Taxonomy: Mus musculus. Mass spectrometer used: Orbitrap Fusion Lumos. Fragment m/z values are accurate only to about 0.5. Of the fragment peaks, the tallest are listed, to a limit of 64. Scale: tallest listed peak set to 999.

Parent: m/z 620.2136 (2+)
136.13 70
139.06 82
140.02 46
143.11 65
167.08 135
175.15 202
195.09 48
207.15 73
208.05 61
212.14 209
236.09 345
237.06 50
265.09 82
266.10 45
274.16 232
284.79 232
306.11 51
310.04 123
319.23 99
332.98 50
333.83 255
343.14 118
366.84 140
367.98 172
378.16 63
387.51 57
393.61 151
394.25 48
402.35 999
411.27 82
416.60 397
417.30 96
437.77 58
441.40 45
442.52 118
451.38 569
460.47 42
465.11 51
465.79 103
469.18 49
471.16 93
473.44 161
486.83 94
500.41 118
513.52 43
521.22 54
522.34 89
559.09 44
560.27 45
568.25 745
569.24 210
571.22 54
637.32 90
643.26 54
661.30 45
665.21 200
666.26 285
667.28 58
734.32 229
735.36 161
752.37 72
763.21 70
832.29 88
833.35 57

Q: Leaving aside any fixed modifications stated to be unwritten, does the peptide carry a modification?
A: Yes. Mods: phosphorylation on S3, phosphorylation on S5 and phosphorylation on S8.

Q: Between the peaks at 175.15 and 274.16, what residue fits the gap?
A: Gap of 99.01 observed, consistent with residue mass 99.07 for valine (V).

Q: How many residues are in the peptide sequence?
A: Residue count: 10.

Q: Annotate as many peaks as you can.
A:
143.11 b2
175.15 y1
212.14 b3-H3PO4
274.16 y2
284.79 y5-H3PO4++
310.04 b3
333.83 y5++
343.14 y3-H3PO4
417.30 y6++
465.79 y7++
471.16 y4-H3PO4
500.41 y8-H3PO4++
568.25 y5-H3PO4
569.24 y4
666.26 y5
667.28 y5 isotope
832.29 y7-H3PO4

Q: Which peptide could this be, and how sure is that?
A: AAS[Phospho]PS[Phospho]PQS[Phospho]VR
Certainty: 0.99